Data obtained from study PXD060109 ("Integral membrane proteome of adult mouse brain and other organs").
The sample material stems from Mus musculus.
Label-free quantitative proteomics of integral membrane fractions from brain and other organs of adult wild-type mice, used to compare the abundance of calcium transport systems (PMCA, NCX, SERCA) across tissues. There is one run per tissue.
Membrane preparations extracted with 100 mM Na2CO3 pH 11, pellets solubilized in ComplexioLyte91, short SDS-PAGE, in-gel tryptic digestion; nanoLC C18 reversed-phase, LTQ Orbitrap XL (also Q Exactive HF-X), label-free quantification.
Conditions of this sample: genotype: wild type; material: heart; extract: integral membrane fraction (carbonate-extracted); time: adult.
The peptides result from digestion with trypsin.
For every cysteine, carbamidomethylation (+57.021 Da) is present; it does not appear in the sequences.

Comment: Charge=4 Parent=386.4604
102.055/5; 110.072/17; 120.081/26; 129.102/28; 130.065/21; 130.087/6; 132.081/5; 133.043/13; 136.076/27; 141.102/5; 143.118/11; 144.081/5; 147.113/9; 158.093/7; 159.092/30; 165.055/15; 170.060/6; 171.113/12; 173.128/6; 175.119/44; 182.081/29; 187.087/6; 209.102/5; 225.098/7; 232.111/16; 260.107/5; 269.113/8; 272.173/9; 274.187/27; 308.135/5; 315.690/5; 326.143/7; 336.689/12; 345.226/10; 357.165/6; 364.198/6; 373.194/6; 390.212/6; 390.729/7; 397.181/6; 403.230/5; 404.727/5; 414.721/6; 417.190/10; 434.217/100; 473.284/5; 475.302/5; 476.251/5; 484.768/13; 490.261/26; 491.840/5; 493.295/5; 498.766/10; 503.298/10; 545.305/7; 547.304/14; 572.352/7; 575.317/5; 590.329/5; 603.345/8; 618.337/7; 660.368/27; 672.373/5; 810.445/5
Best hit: TSHATKIWAICVR - confident
Mods: only the fixed ones; Chemical formula: C68H111N21O18S; Calculated mass: 1541.8137 Da; Error: -0.8 ppm; Protein match: Carnitine O-palmitoyltransferase 1, muscle isoform (Cpt1b, Q924X2); Protein positions: 145-157; Protein's organism: Mus musculus
Peak identities: 110.072: imm. H, 133.043: imm. C(cam), 158.093: y1-NH3, 159.092: imm. W, 175.119: y1, 209.102: y3-NH3(2+), 225.098: int SH, 232.111: int CV-CO, 260.107: int CV, 274.187: y2, 308.135: b3-H2O, 326.143: b3, 397.181: b4, 417.190: y3-NH3, 434.217: y3, 498.766: b9(2+), 547.304: y4, 618.337: y5